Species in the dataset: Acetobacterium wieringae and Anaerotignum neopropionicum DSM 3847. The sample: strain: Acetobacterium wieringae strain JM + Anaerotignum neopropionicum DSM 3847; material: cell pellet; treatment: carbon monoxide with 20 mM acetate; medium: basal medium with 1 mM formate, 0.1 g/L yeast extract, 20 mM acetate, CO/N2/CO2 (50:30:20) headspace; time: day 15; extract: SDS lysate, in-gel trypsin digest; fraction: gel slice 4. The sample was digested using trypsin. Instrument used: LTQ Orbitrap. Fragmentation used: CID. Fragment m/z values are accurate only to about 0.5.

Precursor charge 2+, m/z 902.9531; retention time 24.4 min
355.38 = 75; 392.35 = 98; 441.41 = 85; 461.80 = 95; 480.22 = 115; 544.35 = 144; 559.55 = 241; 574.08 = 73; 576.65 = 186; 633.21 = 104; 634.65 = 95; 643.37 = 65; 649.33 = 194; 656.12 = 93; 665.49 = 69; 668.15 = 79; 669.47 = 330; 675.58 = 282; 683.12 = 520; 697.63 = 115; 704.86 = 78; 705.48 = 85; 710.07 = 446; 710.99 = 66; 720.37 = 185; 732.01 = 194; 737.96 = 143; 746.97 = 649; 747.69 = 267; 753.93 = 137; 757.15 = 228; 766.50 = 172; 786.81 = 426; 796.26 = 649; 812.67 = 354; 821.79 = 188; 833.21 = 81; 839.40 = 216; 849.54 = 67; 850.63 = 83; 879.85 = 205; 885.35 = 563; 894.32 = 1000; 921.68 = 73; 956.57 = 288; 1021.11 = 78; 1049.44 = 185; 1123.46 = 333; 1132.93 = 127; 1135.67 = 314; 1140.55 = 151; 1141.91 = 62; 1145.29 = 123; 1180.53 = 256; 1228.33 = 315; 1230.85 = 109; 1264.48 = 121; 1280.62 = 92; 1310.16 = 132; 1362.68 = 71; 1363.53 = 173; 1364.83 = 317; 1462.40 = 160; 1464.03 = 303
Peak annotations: 441.41 [y3], 665.49 [y5], 683.12 [b14²⁺], 732.01 [y13²⁺], 746.97 [b15²⁺], 796.26 [y15²⁺], 812.67 [b16²⁺], 849.54 [y7], 894.32 [prec-H2O²⁺], 956.57 [b10], 1049.44 [y9], 1140.55 [b12], 1264.48 [y11], 1364.83 [b14]
Match: TLGATPSKAEIASHQMY
Certainty: 0.98
PTMs: none
Chemical formula: C78H125N21O26S
Theoretical neutral mass: 1803.8825 Da
Precursor error: +5.0 ppm
Explained intensity: 35%
Bonds covered: 9 of 16
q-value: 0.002